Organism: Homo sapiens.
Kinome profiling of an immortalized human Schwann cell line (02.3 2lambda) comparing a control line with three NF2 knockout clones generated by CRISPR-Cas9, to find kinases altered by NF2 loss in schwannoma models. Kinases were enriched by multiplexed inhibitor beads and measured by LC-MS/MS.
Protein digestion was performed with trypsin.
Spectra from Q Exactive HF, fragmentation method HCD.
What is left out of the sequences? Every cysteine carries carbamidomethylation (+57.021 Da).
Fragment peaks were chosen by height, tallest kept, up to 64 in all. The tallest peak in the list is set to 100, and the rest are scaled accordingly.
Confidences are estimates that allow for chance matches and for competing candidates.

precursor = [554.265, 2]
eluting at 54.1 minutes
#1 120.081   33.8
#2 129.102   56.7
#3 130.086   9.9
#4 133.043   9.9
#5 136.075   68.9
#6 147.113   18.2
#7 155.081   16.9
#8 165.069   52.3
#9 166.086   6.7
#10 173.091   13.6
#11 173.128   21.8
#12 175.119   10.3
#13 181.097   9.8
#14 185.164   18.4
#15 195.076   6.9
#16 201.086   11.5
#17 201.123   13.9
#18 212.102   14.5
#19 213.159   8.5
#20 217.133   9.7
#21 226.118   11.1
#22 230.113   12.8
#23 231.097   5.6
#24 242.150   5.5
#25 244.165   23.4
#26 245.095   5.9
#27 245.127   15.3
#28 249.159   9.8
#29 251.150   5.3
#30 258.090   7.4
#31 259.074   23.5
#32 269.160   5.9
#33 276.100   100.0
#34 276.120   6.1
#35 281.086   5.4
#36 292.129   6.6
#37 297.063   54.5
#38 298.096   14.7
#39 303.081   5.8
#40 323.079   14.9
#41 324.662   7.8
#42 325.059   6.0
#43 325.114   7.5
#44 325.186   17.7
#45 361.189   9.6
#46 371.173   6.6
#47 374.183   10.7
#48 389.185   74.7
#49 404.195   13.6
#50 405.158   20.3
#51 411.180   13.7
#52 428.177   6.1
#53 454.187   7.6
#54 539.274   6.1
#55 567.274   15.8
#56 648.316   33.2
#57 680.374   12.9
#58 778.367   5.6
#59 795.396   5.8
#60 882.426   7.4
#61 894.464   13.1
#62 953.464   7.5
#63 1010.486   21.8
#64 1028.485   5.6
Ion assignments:
175.12,y1 +R
567.27,y5
953.46,y9
1010.49,y10 +G
155.08,b2 +PG
428.18,b5 +DAS
120.08,immonium F
Likeliest peptide: PGDASLGFGMR
Probability: 65%